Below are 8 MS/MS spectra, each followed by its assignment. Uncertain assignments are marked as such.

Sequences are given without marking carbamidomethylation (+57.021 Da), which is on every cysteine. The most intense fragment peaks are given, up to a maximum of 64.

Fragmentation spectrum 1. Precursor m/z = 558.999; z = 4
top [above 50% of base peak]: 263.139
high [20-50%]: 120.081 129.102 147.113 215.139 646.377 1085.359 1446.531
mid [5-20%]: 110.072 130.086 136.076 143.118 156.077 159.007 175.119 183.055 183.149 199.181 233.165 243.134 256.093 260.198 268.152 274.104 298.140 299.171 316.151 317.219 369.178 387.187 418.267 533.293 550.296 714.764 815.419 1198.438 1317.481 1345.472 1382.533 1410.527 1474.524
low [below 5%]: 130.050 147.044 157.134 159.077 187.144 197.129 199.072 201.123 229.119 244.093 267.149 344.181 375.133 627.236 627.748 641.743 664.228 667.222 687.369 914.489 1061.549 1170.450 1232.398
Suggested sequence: LENETSDEELM[Oxidation]EILDSAIK plus a calcium ion in place of two protons (+37.947 Da), site not determined
Estimated probability: 90%
Measured neutral mass: 2231.967 Da
Identified fragments:
  129.102 y1-H2O
  130.086 y1-NH3
  147.113 y1
  201.123 y4-NH3²⁺
  215.139 a2
  243.134 b2
  256.093 int DSA-H2O
  260.198 y2
  267.149 y5²⁺
  274.104 int DSA
  298.140 int LDS-H2O
  316.151 int LDS
  387.187 int LDSA
  418.267 y4
  533.293 y5
  646.377 y6
  1085.359 b9
  1170.450 a10
  1198.438 b10
  1317.481 a11
  1345.472 b11
  1410.527 b12-CH4SO
  1446.531 a12
  1474.524 b12

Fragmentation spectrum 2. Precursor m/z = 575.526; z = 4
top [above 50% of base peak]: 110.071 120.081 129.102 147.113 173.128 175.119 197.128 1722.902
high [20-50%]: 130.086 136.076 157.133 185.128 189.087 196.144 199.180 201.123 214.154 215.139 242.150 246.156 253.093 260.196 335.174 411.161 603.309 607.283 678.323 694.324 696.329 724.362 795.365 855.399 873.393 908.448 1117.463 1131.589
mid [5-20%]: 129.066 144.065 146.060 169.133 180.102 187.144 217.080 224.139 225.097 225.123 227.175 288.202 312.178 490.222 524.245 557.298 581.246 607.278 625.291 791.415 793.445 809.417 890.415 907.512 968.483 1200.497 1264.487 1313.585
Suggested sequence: HSDALTALLLM[Oxidation]EDSW[Dioxidation]QQHR
Estimated probability: 85%
Modifications: oxidation on M11 and dioxidation on W15 | Measured neutral mass: 2298.075 Da
Identified fragments:
  110.071 imm H
  175.119 y1
  225.097 b2
  312.178 y2
  411.161 b4
  524.245 b5
  607.283 b6-H2O
  625.291 b6
  678.323 b7-H2O
  696.329 b7
  809.417 b8
  873.393 y6
  1117.463 y8
  1200.497 y9-CH4SO
  1264.487 y9
  1313.585 y10-CH4SO

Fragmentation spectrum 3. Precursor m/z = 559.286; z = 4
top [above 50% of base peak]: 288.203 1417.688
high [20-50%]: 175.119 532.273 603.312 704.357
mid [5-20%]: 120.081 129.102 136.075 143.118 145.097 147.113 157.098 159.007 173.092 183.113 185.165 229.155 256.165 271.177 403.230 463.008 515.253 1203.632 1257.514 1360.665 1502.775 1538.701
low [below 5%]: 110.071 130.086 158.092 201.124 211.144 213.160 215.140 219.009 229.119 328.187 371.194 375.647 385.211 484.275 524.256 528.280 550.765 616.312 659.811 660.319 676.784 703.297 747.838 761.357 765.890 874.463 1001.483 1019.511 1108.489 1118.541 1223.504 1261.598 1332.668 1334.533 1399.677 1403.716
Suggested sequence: VGVLDVLPESALEGLTAEDLR with a calcium ion in place of two protons (+37.947 Da) (unlocalised)
Estimated probability: 90%
Measured neutral mass: 2233.115 Da
Identified fragments:
  129.102 a2
  145.097 int TA-CO
  157.098 b2
  158.092 y1-NH3
  173.092 int TA
  175.119 y1
  185.165 int VL-CO
  201.124 int LD-CO
  211.144 int LP
  213.160 int VL
  215.140 int LT
  229.119 int LD
  256.165 b3
  271.177 y2-NH3
  288.203 y2
  328.187 int VLD
  371.194 int ALEG
  385.211 int GVLD
  403.230 y3
  484.275 b5
  532.273 y4
  603.312 y5
  704.357 y6
  874.463 y8
  1118.541 b11
  1332.668 a13
  1360.665 b13
  1399.677 b14-H2O
  1417.688 b14
  1538.701 y14

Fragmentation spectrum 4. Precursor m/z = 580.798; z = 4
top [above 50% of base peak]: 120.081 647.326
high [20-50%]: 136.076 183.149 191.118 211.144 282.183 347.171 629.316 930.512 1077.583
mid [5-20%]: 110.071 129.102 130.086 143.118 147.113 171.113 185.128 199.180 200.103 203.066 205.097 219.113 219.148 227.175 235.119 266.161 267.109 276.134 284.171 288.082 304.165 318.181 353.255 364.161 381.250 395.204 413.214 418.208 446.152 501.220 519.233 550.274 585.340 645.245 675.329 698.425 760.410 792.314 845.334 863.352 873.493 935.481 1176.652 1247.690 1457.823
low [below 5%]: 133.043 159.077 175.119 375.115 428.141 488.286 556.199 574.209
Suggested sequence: AFQASN[Deamidated]GDAPLAVFGLLPHEHK
Estimated probability: 95%
Modifications: deamidation on N6 | Measured neutral mass: 2319.163 Da
Identified fragments:
  110.071 imm H
  120.081 imm F
  129.102 y1-H2O
  130.086 y1-NH3
  143.118 int AV-CO
  147.113 y1
  159.077 int AS
  171.113 int AV
  183.149 int PL-CO
  185.128 int LA
  191.118 a2
  199.180 int LL-CO
  200.103 int QA
  203.066 int SN[Deamidated]
  205.097 int FG
  211.144 int PL
  219.113 b2
  227.175 int LL
  235.119 int PH
  266.161 y2-H2O
  267.109 int HE
  276.134 int FQ
  282.183 int APL
  284.171 y2
  288.082 int N[Deamidated]GD
  304.165 int VFG
  318.181 int AVF
  347.171 b3
  364.161 int PHE
  375.115 int SN[Deamidated]GD
  381.250 int PLAV
  395.204 y3-H2O
  413.214 y3
  418.208 b4
  501.220 int PHEH
  550.274 y4
  585.340 int PLAVFG
  629.316 y5-H2O
  647.326 y5
  760.410 y6
  792.314 b8
  845.334 b9-H2O
  863.352 b9
  873.493 y7
  930.512 y8
  1077.583 y9
  1176.652 y10
  1247.690 y11
  1457.823 y13

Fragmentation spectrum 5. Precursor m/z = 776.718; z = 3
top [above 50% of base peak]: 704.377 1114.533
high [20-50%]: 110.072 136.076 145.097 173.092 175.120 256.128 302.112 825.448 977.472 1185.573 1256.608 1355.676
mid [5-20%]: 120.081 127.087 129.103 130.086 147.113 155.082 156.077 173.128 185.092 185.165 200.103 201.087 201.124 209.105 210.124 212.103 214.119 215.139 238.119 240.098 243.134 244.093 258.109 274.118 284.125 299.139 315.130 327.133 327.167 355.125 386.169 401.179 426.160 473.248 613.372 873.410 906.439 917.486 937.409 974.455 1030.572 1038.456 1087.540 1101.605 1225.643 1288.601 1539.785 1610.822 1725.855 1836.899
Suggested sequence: ATTAEQDAAIVAAHASDPLMSTR with an M+1 precursor
Estimated probability: 99%
Modifications: none | Measured neutral mass: 2327.132 Da (M+1 peak)
Identified fragments:
  110.072 imm H
  145.097 a2
  155.082 b2-H2O
  173.092 b2
  175.120 y1
  201.087 int AE
  209.105 int AH
  240.098 int EQ-H2O
  244.093 int QD
  256.128 b3-H2O
  258.109 int EQ
  315.130 int QDA
  327.167 b4-H2O
  386.169 int QDAA
  704.377 y6
  906.439 y8
  974.455 b20-NH3²⁺
  977.472 y9
  1114.533 y10
  1185.573 y11
  1256.608 y12
  1355.676 y13
  1539.785 y15
  1610.822 y16
  1725.855 y17
  1836.899 y18-NH3

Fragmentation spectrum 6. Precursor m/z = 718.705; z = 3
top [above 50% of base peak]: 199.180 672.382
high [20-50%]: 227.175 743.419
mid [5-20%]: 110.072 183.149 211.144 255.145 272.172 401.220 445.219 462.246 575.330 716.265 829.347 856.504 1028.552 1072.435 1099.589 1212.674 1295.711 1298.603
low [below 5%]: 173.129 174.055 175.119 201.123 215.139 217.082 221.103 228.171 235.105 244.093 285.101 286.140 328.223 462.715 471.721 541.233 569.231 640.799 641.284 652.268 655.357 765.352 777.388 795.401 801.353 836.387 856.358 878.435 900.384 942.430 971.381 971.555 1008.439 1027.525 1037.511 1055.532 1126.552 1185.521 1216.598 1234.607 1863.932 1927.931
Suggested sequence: LLTDSQHM[Oxidation]LAGDLAPLW[Trp->Kynurenin]PR
Estimated probability: 90%
Modifications: oxidation on M8 and oxidation to kynurenine on W17 | Measured neutral mass: 2153.093 Da
Identified fragments:
  110.072 imm H
  175.119 y1
  183.149 int PL-CO
  199.180 a2
  211.144 int PL
  215.139 int LT
  217.082 int TD
  227.175 b2
  244.093 int AGD
  255.145 y2-NH3
  272.172 y2
  285.101 int HM[Oxidation]
  286.140 int GDL
  328.223 b3
  401.220 int PLW[Trp->Kynurenin]
  445.219 y3-NH3
  462.246 y3
  462.715 b8-H2O²⁺
  471.721 b8²⁺
  575.330 y4
  640.799 b12-H2O²⁺
  655.357 y5-NH3
  672.382 y5
  743.419 y6
  777.388 b7-H2O
  795.401 b7
  856.504 y7
  878.435 b8-CH4SO
  942.430 b8
  1028.552 y9
  1037.511 b9-H2O
  1099.589 y10
  1126.552 b10
  1212.674 y11
  1234.607 b12-CH4SO
  1295.711 y12-CH4SO
  1298.603 b12
  1863.932 y17-CH4SO
  1927.931 y17

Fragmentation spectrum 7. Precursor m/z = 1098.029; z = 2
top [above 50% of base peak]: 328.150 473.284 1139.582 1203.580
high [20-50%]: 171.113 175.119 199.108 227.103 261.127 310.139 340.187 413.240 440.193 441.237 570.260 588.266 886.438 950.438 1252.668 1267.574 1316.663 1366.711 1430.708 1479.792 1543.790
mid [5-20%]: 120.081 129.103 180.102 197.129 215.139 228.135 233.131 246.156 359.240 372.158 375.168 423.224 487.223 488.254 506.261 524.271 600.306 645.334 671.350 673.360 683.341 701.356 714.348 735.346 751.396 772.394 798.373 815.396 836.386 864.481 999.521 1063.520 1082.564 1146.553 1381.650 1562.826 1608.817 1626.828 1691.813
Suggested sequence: TPEIM[Oxidation]LNIGM[Dioxidation]INTMDNIAR
Estimated probability: 65%
Next best: TPEIM[Oxidation]LNIGMINTM[Dioxidation]DNIAR (20%)
The site of the modification is ambiguous.
Measured neutral mass: 2194.043 Da
Identified fragments (first sequence):
  171.113 a2
  175.119 y1
  199.108 b2
  246.156 y2
  310.139 b3-H2O
  328.150 b3
  340.187 int PEI
  359.240 y3
  375.168 int M[Oxidation]LN
  413.240 a4
  423.224 b4-H2O
  441.237 b4
  473.284 y4
  487.223 int PEIM[Oxidation]
  488.254 int IM[Oxidation]LN
  524.271 y9²⁺
  570.260 b5-H2O
  588.266 b5
  600.306 int PEIM[Oxidation]L
  673.360 a6
  683.341 b6-H2O
  701.356 b6
  714.348 int PEIM[Oxidation]LN
  751.396 b7-CH4SO
  798.373 b7-NH3
  815.396 b7
  864.481 b8-CH4SO
  1267.574 y11

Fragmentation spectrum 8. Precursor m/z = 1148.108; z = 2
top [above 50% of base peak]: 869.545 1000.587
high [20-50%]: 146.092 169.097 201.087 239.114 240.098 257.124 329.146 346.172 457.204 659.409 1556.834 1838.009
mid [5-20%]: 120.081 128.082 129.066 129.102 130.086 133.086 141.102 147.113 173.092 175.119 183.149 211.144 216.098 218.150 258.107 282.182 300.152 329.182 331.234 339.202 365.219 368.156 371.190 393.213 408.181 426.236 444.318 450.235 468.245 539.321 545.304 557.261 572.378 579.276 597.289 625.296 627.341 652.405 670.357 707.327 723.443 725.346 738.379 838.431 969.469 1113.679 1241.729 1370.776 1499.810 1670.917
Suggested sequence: AEQQPALGEEQIMPLSQLLAK with an M+1 precursor
Estimated probability: 99%
Modifications: none | Taxon: Spodoptera frugiperda | Measured neutral mass: 2294.201 Da (M+1 peak)
Identified fragments:
  129.102 y1-H2O
  130.086 y1-NH3
  141.102 int PA-CO
  147.113 y1
  169.097 int PA
  173.092 a2
  183.149 int PL-CO
  201.087 b2
  211.144 int PL
  216.098 int SQ
  218.150 y2
  240.098 int EQ-H2O
  257.124 int QQ
  258.107 int EQ
  282.182 int PAL
  329.146 b3
  329.182 int LSQ
  331.234 y3
  339.202 int PALG
  371.190 int EQI
  426.236 int PLSQ
  444.318 y4
  457.204 b4
  468.245 int PALGE
  539.321 int PLSQL
  572.378 y5
  597.289 int PALGEE
  625.296 b6
  652.405 int PLSQLL
  659.409 y6
  738.379 b7
  869.545 y8
  1000.587 y9
  1113.679 y10
  1241.729 y11
  1370.776 y12
  1499.810 y13
  1556.834 y14
  1838.009 y17

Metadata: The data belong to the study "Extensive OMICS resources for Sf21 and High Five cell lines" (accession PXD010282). Species in the dataset: Spodoptera frugiperda and Trichoplusia ni. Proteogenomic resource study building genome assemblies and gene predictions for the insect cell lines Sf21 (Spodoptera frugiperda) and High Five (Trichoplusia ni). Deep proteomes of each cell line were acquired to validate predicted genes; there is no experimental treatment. The proteins underwent trypsin digestion. The software merged each recognised isotope cluster into one peak at charge 1.